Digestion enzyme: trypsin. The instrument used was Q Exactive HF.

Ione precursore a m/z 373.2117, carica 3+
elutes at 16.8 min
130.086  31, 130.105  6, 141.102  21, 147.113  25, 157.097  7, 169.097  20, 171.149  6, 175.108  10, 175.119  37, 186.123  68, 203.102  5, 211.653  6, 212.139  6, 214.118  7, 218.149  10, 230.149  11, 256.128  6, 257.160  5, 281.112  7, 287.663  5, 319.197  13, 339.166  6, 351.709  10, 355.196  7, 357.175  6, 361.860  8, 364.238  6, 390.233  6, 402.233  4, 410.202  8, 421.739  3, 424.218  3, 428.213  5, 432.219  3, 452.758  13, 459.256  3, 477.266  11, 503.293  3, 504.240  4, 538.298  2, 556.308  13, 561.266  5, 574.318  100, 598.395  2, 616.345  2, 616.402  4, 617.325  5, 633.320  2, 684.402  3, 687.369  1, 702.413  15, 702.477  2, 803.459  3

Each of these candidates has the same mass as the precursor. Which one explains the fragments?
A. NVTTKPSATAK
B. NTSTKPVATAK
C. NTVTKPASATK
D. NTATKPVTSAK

NVTTKPSATAK, listed as A. Count of matched b and y ions: 13 for A, 4 for B, 9 for C and 2 for D.

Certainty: confident
Fragment matches: y1 147.113, y2 218.149, y3 319.197, y4 390.233, y5 477.266, y6 574.318, y6(2+) 287.663, y7 702.413, y7(2+) 351.709, y8 803.459, y8(2+) 402.233, y9(2+) 452.758, b2 214.118, y1-NH3 130.086, y5-H2O 459.256, y6-H2O 556.308, y7-H2O 684.402, a2 186.123, int(TT-CO) 175.108, int(TT) 203.102, int(TK-H2O) 212.139, int(TK) 230.149, int(PSA) 256.128, int(PSAT) 357.175, int(PSATA) 428.213